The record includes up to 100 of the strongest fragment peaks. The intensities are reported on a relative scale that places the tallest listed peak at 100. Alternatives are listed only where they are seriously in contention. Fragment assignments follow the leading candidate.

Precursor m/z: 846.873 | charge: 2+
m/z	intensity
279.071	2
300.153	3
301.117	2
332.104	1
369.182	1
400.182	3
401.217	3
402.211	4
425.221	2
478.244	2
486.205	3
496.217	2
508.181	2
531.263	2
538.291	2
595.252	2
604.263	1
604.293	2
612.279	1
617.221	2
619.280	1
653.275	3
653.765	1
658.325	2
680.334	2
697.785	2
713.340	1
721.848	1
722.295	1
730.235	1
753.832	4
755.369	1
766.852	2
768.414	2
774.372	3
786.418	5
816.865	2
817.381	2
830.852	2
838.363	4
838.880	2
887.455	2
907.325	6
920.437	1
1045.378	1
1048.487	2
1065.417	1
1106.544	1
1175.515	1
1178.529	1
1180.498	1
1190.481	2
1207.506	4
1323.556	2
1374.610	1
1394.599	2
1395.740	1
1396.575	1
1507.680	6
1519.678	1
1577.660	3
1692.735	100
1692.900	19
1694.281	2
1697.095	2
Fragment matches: 401.217 is y3; 658.325 is y5; 786.418 is y6; 887.455 is y7; 1207.506 is y9; 604.263 is y9 2+; 753.832 is y12 2+; 300.153 is b3; 907.325 is b8; 768.414 is y6-H2O; 1190.481 is y9-NH3; 595.252 is y9-H2O 2+; 653.275 is y10-NH3 2+; 838.363 is prec-NH3 2+; 1692.735 is prec
ID: GELADC(cam)C(cam)TKQEPER (0.99)
Elemental formula: C66H109N21O27S2; Monoisotopic mass: 1691.7243 Da; Matched intensity: 57%; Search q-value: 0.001; Protein: Albumin (Alb, P07724); Taxon: Mus musculus; Observed mass: 1691.731 Da; Peptide ends: one end was not made by the enzyme; Order not fixed by the main ion series: G1-E2, A4-D5, Q10-E11, P12-R14

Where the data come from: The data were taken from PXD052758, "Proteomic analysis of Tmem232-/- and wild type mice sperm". The sample analysed here came from Mus musculus. Sample details: material: sperm from caudal epididymis; time: 8 weeks old; multiplexed genotypes: Tmem232 knockout and wild type. The digesting enzyme was trypsin. Acquired on timsTOF Pro. Processing: isotope clusters collapsed and converted to charge 1; other peaks left as measured.